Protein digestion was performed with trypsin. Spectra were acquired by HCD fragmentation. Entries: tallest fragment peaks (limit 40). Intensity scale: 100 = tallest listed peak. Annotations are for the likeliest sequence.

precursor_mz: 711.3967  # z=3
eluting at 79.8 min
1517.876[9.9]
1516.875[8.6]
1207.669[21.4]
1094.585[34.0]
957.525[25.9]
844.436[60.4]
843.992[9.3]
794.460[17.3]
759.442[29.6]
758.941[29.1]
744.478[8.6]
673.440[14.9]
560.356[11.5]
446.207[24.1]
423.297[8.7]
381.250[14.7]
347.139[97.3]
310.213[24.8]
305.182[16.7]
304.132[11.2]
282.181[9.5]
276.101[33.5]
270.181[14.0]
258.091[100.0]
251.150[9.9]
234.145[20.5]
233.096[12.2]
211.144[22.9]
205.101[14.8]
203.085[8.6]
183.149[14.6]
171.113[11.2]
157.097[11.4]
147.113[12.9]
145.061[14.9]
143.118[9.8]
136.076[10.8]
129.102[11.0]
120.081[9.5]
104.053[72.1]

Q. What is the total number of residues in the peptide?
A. 20 residues.

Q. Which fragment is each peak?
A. 147.113 y1 +K; 234.145 y2 +S; 305.182 y3 +A; 844.436 y8; 957.525 y9 +L; 1094.585 y10 +H; 1207.669 y11 +L; 1516.875 y14 +PLV; 758.941 y14^2; 794.460 y15^2 +A; 843.992 y16^2 +V; 145.061 b1 +(carb)-T; 276.101 b2 +M; 347.139 b3 +A; 446.207 b4 +V; 129.102 y1-H2O; 258.091 b2-H2O; 143.118 internal-AV-CO; 171.113 internal-AV; 183.149 internal-PL-CO; 203.085 internal-MA; 211.144 internal-PL; 251.150 internal-LH; 270.181 internal-AVV; 282.181 internal-APL; 310.213 internal-PLV; 381.250 internal-VAPL; 423.297 internal-PLVL; 560.356 internal-PLVLH; 673.440 internal-PLVLHL; 104.053 immonium M; 759.442 y14^2+i; 1517.876 y14+i

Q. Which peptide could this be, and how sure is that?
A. (carb)-TMAVVAPLVLHLPAEEIASK (prob. 0.90)

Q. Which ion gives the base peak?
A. For m/z 258.091, the assignment is b2-H2O: the first 2 residues (TM), charge 1+ after loss of water.